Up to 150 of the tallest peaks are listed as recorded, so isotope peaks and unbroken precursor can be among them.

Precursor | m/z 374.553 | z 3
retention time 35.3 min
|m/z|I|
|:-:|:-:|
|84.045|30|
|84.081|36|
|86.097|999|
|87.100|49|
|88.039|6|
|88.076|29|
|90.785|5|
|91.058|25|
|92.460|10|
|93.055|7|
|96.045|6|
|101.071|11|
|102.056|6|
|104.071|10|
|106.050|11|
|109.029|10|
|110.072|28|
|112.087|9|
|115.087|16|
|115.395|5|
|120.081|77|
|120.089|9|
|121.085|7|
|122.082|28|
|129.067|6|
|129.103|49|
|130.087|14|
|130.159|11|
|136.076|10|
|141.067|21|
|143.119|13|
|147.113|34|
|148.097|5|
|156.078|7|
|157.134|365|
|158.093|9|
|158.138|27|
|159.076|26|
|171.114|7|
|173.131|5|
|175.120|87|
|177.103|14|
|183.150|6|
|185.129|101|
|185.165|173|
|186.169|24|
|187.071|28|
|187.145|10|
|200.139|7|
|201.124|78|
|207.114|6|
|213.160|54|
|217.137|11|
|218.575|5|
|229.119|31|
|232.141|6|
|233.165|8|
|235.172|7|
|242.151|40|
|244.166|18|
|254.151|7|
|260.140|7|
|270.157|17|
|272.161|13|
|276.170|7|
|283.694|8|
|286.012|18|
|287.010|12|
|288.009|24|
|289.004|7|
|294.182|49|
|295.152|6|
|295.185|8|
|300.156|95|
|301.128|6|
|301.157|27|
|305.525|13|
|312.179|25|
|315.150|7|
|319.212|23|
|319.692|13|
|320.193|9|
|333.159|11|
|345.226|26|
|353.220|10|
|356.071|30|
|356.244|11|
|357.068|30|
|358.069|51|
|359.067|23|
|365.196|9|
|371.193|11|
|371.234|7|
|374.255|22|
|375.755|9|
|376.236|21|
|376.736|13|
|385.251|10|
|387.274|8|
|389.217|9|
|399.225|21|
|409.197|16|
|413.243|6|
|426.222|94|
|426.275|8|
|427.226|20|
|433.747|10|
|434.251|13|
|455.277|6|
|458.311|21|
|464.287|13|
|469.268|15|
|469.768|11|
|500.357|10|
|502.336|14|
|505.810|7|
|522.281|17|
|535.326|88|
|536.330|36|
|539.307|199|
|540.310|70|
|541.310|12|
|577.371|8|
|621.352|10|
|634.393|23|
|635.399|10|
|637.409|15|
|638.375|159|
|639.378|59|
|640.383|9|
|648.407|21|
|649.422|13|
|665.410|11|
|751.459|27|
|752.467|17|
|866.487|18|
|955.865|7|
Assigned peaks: 175.120 [y(1) +R]; 312.179 [y(2) +H]; 426.222 [y(3) +N]; 539.307 [y(4) +I]; 270.157 [y(4) 2+]; 638.375 [y(5) +V]; 319.692 [y(5) 2+]; 751.459 [y(6) +I]; 376.236 [y(6) 2+]; 866.487 [y(7) +D]; 433.747 [y(7) 2+]; 469.268 [y(8) 2+ +A]; 185.129 [b(2) +AL]; 371.193 [b(4) +AD]; 158.093 [y(1)-NH3]; 295.152 [y(2)-NH3]; 409.197 [y(3)-NH3]; 522.281 [y(4)-NH3]; 621.352 [y(5)-NH3]; 157.134 [a(2)]; 159.076 [int. AD-CO]; 185.165 [int. IV-CO]; 187.071 [int. AD]; 201.124 [int. DI-CO]; 213.160 [int. IV]; 229.119 [int. DI]; 300.156 [int. LAD]; 365.196 [int. INH]; 399.225 [int. ADIV]; 413.243 [int. LADI]; 86.097 [L/I immonium]; 88.039 [D immonium]; 110.072 [H immonium]; 112.087 [R-NH3 immonium]; 87.100 [L/I immonium isotope]; 158.138 [a(2) isotope]; 186.169 [int. IV-CO isotope]; 301.157 [int. LAD isotope]; 320.193 [y(5) 2+ isotope]; 376.736 [y(6) 2+ isotope]; 427.226 [y(3) isotope]; 469.768 [y(8) 2+ isotope]; 540.310 [y(4) isotope]; 541.310 [y(4) 2nd isotope]; 639.378 [y(5) isotope]; 640.383 [y(5) 2nd isotope]; 752.467 [y(6) isotope]
Top candidate: ALADIVINHR
Probability correct: 99%
Next best: none found
Mods: none
Elemental formula: C49H84N16O14
Share of listed intensity explained: 68%
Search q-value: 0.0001
Observed mass: 1120.637 Da

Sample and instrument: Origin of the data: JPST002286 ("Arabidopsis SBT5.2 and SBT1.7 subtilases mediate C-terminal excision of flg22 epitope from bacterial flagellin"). The peptides result from digestion with trypsin. Acquired on Q Exactive with HCD.